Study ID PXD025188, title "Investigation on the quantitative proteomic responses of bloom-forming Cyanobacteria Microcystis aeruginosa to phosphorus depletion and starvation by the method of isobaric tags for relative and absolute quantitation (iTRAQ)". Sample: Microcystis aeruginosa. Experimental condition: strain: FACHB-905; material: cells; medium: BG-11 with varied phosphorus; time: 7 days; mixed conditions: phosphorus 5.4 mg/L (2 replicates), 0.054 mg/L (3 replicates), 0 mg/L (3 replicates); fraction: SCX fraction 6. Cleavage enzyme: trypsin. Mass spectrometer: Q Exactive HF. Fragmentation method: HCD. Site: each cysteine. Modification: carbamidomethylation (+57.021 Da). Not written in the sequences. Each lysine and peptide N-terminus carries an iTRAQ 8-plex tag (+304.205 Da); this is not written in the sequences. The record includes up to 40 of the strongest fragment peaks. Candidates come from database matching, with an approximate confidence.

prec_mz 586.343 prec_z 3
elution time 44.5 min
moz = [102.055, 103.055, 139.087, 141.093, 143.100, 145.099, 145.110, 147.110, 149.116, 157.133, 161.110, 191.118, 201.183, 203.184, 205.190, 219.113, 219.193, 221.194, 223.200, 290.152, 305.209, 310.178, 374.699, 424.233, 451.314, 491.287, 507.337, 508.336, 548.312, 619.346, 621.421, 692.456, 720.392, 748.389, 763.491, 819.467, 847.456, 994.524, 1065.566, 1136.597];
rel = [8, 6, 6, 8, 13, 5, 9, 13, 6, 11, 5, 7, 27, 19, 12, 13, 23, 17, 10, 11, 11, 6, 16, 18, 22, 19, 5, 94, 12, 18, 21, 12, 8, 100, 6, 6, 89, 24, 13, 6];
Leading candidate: WGAEVFAALGK
Assignment confidence: very high
Modifications: only the fixed ones | Calculated monoisotopic mass: 1756.0133 Da | Backbone bonds with an ion: 10 of 10 | Protein: Enolase (eno, B0JMP6) | Measured neutral mass: 1756.007 Da | Stretches of unproven order: none
Annotation: 102.06 = imm E | 191.12 = internal FA-CO | 219.11 = internal FA | 305.21 = cleaved tag | 451.31 = y1 | 491.29 = b1 | 508.34 = y2 | 548.31 = b2 | 619.35 = b3 | 621.42 = y3 | 692.46 = y4 | 720.39 = a4 | 748.39 = b4 | 763.49 = y5 | 819.47 = a5 | 847.46 = b5 | 994.52 = b6 | 1065.57 = b7 | 1136.60 = b8